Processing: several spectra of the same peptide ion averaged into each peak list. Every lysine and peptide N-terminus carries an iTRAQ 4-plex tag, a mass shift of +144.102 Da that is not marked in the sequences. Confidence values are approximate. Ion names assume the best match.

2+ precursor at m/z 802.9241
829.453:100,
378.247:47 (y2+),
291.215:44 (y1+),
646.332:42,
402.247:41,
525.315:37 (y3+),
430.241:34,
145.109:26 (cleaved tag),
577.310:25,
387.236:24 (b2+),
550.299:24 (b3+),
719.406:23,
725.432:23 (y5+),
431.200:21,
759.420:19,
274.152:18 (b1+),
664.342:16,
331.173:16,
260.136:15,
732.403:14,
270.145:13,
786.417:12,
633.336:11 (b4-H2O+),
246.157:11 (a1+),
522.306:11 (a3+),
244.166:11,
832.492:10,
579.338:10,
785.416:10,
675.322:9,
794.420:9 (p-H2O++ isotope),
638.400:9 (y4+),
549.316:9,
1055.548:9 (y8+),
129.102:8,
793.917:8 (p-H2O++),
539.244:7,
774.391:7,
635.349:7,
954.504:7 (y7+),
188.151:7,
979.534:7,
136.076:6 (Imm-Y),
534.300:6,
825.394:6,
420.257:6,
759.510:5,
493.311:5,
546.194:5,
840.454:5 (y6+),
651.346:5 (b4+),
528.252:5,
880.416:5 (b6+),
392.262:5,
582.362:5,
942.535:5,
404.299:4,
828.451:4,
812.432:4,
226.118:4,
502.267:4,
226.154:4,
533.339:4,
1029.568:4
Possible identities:
1. EIYTNDSLFSK: 0.99
Molecular formula: C67[13C]6H113N15[15N]2O23
Theoretical neutral mass: 1603.8337 Da
Intensity explained: 37%
Bonds covered: 10 of 10
Order not fixed by the main ion series: none

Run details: Species sampled: Plasmodium falciparum. Fragmentation was done with HCD.